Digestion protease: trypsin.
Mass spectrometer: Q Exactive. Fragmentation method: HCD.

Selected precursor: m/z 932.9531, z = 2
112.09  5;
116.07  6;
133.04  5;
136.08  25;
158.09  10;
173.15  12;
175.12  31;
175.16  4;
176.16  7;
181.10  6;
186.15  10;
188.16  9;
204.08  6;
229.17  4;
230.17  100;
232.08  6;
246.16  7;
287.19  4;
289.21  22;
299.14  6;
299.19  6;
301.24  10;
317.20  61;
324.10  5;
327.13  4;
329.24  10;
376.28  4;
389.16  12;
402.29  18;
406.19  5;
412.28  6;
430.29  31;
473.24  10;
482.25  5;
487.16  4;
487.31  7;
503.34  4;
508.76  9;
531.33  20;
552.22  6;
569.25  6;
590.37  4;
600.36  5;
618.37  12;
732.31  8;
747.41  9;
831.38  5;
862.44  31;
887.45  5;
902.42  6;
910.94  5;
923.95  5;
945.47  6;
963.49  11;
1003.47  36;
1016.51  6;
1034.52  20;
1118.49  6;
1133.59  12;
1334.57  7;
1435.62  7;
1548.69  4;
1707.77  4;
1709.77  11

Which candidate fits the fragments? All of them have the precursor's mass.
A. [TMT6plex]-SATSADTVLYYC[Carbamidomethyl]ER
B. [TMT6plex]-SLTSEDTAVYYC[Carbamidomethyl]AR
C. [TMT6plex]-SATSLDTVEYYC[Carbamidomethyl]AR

Best fit: B

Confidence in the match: 99%
What each peak is: 175.12 y1; 246.16 y2; 406.19 y3; 569.25 y4; 732.31 y5; 831.38 y6; 902.42 y7; 1003.47 y8; 1118.49 y9; 1334.57 y11; 1435.62 y12; 1548.69 y13; 317.20 b1; 430.29 b2; 531.33 b3; 618.37 b4; 747.41 b5; 862.44 b6; 963.49 b7; 1034.52 b8; 1133.59 b9; 158.09 y1-NH3; 389.16 y3-NH3; 552.22 y4-NH3; 412.28 b2-H2O; 600.36 b4-H2O; 945.47 b7-H2O; 1016.51 b8-H2O; 289.21 a1; 402.29 a2; 503.34 a3; 590.37 a4; 923.95 p-H2O++; 204.08 internal C[Carbamidomethyl]A-CO; 232.08 internal C[Carbamidomethyl]A; 299.14 internal YY-CO; 324.10 internal YC[Carbamidomethyl]; 327.13 internal YY; 487.16 internal YYC[Carbamidomethyl]; 112.09 imm R-NH3; 133.04 imm C(cam); 136.08 imm Y; 230.17 intact tag